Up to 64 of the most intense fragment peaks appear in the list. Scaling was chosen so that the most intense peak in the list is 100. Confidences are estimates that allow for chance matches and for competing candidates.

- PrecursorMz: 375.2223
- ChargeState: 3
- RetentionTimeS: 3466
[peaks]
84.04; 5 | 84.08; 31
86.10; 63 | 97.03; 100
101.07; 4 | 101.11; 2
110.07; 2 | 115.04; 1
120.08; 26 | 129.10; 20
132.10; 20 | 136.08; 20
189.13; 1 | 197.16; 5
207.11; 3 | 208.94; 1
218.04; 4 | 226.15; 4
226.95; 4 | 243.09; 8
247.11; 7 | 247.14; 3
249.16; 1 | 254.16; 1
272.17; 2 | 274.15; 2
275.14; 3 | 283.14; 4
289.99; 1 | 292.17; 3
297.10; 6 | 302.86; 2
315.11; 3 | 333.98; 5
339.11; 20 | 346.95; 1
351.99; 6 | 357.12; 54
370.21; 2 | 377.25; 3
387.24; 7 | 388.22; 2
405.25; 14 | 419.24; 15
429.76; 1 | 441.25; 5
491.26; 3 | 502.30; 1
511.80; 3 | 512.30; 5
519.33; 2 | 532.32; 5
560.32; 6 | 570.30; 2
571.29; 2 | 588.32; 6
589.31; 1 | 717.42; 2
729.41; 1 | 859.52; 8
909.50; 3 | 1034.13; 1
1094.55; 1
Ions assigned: y(1) +L 132.10, b(2) +KY 292.17, b(3) +I 405.25, b(4) +P 502.30, b(2)-18 274.15, b(2)-17 275.14, b(3)-18 387.24, b(3)-17 388.22, a(1) 101.11, a(3) 377.25, internal-PKQS 441.25, internal-PKQSF 588.32, imm Q-17 84.04, imm K-17 84.08, imm L/I 86.10, imm Q 101.07, imm F 120.08, imm Y 136.08
Call: KYIPKQSFL
ID confidence: 0.95
Other contenders: none in contention
Precursor mass error: +1.2 ppm
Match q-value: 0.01
From protein: ER membrane protein complex subunit 3 (EMC3, Q9P0I2)
Protein positions: 66-74
Organism: Homo sapiens
Precursor neutral mass: 1122.645 Da
Order not shown by the fragments: K1-Y2, K5-F8

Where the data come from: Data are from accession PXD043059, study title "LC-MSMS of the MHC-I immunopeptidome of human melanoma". Source species: Homo sapiens. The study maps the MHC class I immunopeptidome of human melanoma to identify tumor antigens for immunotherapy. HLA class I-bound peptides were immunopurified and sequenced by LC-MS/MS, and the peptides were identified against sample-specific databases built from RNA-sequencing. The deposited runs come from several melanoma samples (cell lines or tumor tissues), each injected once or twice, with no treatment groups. Recorded for this sample: extract: MHC class I immunoprecipitated peptides. Digestion enzyme: none used. The instrument used was orbitrap.